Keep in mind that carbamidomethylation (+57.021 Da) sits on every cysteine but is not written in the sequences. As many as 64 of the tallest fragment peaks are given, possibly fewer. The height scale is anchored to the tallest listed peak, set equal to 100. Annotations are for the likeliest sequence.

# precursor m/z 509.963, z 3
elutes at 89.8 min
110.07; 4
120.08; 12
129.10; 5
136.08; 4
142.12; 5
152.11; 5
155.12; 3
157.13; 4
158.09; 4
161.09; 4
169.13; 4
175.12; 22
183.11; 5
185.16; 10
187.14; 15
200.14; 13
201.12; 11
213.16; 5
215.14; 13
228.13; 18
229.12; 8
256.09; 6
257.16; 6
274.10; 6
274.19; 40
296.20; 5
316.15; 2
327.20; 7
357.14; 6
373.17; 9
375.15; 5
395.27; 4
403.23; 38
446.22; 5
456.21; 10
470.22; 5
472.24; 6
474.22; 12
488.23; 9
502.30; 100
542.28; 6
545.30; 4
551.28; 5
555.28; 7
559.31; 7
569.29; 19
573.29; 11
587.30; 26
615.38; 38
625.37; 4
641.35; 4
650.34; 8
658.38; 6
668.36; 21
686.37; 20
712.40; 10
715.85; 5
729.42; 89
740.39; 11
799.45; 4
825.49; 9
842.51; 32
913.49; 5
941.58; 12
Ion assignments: 158.09: y1-NH3 | 175.12: y1 | 185.16: internal VI-CO | 187.14: a2 | 200.14: internal IN-CO | 201.12: internal EV-CO | 213.16: internal VI | 215.14: b2 | 228.13: internal IN | 229.12: internal EV | 256.09: internal GSE-H2O | 257.16: y2-NH3 | 274.10: internal GSE | 274.19: y2 | 316.15: internal SEV | 327.20: internal VIN | 373.17: internal GSEV | 375.15: internal TGSE | 403.23: y3 | 470.22: b5-H2O | 488.23: b5 | 502.30: y4 | 559.31: a6 | 569.29: b6-H2O | 587.30: b6 | 615.38: y5 | 658.38: a7 | 668.36: b7-H2O | 686.37: b7 | 712.40: y6-NH3 | 729.42: y6 | 799.45: b8 | 825.49: y7-NH3 | 842.51: y7 | 913.49: b9 | 941.58: y8
Sequence: LTGSEVVINIVEVR
Probability: 0.99
Alternatives: none found
PTMs: none
Calculated monoisotopic mass: 1526.8668 Da
Matched intensity: 80%
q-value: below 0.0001
Residues whose order the peaks leave open: L1-T2, G3-E5

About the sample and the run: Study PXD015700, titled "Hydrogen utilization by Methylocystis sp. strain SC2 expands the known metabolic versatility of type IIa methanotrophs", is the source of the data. The biological material was derived from Methylocystis hydrogenophila. Sample conditions: strain: SC2; material: cells. Digestion enzyme: trypsin. Instrument used: Q Exactive.